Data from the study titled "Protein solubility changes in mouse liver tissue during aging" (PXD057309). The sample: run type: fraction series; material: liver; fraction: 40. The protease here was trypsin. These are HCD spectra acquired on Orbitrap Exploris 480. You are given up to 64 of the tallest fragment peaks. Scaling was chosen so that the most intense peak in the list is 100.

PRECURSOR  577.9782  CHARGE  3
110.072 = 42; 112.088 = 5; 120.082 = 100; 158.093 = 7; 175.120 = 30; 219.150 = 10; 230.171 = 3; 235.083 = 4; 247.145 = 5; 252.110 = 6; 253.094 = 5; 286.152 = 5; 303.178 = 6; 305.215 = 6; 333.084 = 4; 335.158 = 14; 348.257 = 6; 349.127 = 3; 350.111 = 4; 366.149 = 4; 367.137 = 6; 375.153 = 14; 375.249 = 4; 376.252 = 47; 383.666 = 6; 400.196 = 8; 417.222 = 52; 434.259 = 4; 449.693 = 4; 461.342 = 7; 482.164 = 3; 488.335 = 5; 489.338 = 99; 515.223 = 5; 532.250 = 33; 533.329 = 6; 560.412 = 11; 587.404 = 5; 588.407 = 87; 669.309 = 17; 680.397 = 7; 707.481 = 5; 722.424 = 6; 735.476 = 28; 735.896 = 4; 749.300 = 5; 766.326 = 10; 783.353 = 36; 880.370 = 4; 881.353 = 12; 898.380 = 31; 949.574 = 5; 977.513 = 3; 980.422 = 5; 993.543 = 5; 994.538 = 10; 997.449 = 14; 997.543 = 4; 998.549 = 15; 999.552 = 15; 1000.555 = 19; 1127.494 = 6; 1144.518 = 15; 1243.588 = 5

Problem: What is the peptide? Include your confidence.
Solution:
1. [+304.2071]-ALVFVDNHDNQR [very strong, 99%]

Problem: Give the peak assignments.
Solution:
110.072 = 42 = immonium H; 112.088 = 5 = immonium R-NH3; 120.082 = 100 = immonium F; 158.093 = 7 = y1-NH3+; 175.120 = 30 = y1+; 219.150 = 10 = int VF-CO; 230.171 = 3 = n/a; 235.083 = 4 = n/a; 247.145 = 5 = int VF; 252.110 = 6 = int NH; 253.094 = 5 = int HD; 286.152 = 5 = y2-NH3+; 303.178 = 6 = y2+; 305.215 = 6 = intact tag; 333.084 = 4 = n/a; 335.158 = 14 = y5++; 348.257 = 6 = a1+; 349.127 = 3 = n/a; 350.111 = 4 = n/a; 366.149 = 4 = n/a; 367.137 = 6 = int DNH; 375.153 = 14 = n/a; 375.249 = 4 = n/a; 376.252 = 47 = b1+; 383.666 = 6 = y6-NH3++; 400.196 = 8 = y3-NH3+; 417.222 = 52 = y3+; 434.259 = 4 = n/a; 449.693 = 4 = y7++; 461.342 = 7 = a2+; 482.164 = 3 = int DNHD; 488.335 = 5 = n/a; 489.338 = 99 = b2+; 515.223 = 5 = y4-NH3+; 532.250 = 33 = y4+; 533.329 = 6 = n/a; 560.412 = 11 = a3+; 587.404 = 5 = n/a; 588.407 = 87 = b3+; 669.309 = 17 = y5+; 680.397 = 7 = n/a; 707.481 = 5 = a4+; 722.424 = 6 = n/a; 735.476 = 28 = b4+; 735.896 = 4 = n/a; 749.300 = 5 = n/a; 766.326 = 10 = y6-NH3+; 783.353 = 36 = y6+; 880.370 = 4 = y7-H2O+; 881.353 = 12 = y7-NH3+; 898.380 = 31 = y7+; 949.574 = 5 = b6+; 977.513 = 3 = n/a; 980.422 = 5 = y8-NH3+; 993.543 = 5 = n/a; 994.538 = 10 = n/a; 997.449 = 14 = y8+; 997.543 = 4 = n/a; 998.549 = 15 = n/a; 999.552 = 15 = n/a; 1000.555 = 19 = n/a; 1127.494 = 6 = y9-NH3+; 1144.518 = 15 = y9+; 1243.588 = 5 = y10+

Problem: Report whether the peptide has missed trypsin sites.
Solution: Count: 0.

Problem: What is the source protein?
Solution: Alpha-amylase 1 (Amy1, P00687), residues 307 to 318 (shared; other genes: 4).

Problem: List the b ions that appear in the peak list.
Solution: b1, b2, b3, b4 and b6.

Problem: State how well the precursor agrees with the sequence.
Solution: The error is +5.9 ppm relative to the theoretical m/z of 577.9748.